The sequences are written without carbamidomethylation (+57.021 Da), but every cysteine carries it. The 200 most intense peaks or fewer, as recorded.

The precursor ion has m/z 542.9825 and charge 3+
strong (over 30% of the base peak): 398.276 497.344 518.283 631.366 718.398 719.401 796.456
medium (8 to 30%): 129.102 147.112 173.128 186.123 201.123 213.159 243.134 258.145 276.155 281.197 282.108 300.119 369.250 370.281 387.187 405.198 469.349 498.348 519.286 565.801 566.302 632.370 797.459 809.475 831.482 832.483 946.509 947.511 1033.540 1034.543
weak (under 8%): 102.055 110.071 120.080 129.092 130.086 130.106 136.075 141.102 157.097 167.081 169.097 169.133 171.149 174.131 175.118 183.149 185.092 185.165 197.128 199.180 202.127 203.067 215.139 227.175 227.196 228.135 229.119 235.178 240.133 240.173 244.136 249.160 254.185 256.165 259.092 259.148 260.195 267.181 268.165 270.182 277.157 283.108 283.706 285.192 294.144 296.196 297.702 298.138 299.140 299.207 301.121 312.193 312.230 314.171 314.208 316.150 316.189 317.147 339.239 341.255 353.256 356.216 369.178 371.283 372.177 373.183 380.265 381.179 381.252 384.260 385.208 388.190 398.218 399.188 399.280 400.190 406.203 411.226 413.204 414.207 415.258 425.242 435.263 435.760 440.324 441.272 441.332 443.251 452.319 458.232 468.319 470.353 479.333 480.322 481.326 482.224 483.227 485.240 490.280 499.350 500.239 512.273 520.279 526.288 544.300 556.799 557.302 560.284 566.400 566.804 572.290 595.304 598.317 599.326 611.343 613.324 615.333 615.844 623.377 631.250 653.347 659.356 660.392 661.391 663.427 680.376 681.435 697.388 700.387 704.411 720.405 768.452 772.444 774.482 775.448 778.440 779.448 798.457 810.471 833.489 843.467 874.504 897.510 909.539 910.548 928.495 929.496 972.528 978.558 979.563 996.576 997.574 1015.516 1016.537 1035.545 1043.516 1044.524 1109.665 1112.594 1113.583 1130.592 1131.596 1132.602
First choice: GKLVVPSDISLLEEK (firm, 99%)
Explained intensity: 82%
Cleavages seen: 13 of 14
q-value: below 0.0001
Taxon: Toxoplasma gondii
Stretches of unproven order: G1-K2
Identified fragments: y1 at 147.112, y2 at 276.155, y3 at 405.198, y4 at 518.283, y5 at 631.366, y5^2 at 316.189, y6 at 718.398, y7 at 831.482, y8 at 946.509, y9 at 1033.540, y10 at 1130.592, y10^2 at 565.801, y11^2 at 615.333, b2 at 186.123, b3 at 299.207, b4 at 398.276, b5 at 497.344, b6^2 at 297.702, b7 at 681.435, b8 at 796.456, b9 at 909.539, b10 at 996.576, b11 at 1109.665, y1-H2O at 129.102, y1-NH3 at 130.086, y2-H2O at 258.145, y3-H2O at 387.187, y6-H2O at 700.387, y8-H2O at 928.495, y10-H2O^2 at 556.799, b2-NH3 at 169.097, b3-H2O at 281.197, b3-H2O^2 at 141.102, b4-H2O at 380.265, b4-NH3 at 381.252, b5-H2O at 479.333, b5-NH3 at 480.322, b5-H2O^2 at 240.173, b8-H2O at 778.440, b10-H2O at 978.558, b10-NH3^2 at 490.280, a4 at 370.281, a5 at 469.349, internal PS-CO at 157.097, internal PS-H2O at 167.081, internal VP-CO at 169.133, internal IS-CO at 173.128, internal PS at 185.092, internal LV-CO at 185.165, internal VP at 197.128, internal LL-CO at 199.180, internal IS at 201.123, internal SD at 203.067, internal LV at 213.159, internal LE-CO at 215.139, internal LL at 227.175, internal DI at 229.119, internal LE at 243.134, internal EE at 259.092, internal PSD-H2O at 282.108, internal VVP at 296.196, internal SDI-H2O at 298.138, internal PSD at 300.119, internal LVV at 312.230, internal ISL at 314.208, internal SDI at 316.150, internal KLV at 341.255, internal LLE at 356.216, internal LEE at 372.177, internal VPSD at 399.188, internal PSDI at 413.204, internal KLVV at 440.324, internal SLLE at 443.251, imm. E at 102.055, y1-H2O M+1 at 130.106, internal IS-CO M+1 at 174.131, internal IS M+1 at 202.127, internal LE M+1 at 244.136, y2-H2O M+1 at 259.148, y2 M+1 at 277.157, internal PSD M+1 at 301.121, a4 M+1 at 371.283, internal LEE M+1 at 373.183, y3-H2O M+1 at 388.190, b4 M+1 at 399.280, internal VPSD M+1 at 400.190, y3 M+1 at 406.203, internal PSDI M+1 at 414.207, a5 M+1 at 470.353, b5-NH3 M+1 at 481.326, b5 M+1 at 498.348, b5 M+2 at 499.350, y4 M+1 at 519.286, y10-H2O^2 M+1 at 557.302, y10^2 M+1 at 566.302, y10^2 M+2 at 566.804, y5 M+1 at 632.370, y6 M+1 at 719.401, y6 M+2 at 720.405, b8 M+1 at 797.459, b8 M+2 at 798.457, y7 M+1 at 832.483, y7 M+2 at 833.489, b9 M+1 at 910.548, y8-H2O M+1 at 929.496, y8 M+1 at 947.511, b10-H2O M+1 at 979.563, y9 M+1 at 1034.543, y9 M+2 at 1035.545, y10 M+1 at 1131.596, y10 M+2 at 1132.602

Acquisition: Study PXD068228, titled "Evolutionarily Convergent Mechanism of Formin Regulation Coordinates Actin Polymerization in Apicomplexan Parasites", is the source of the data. The analysed material came from Toxoplasma gondii ME49. Protease used: trypsin. Which instrument? Orbitrap Eclipse.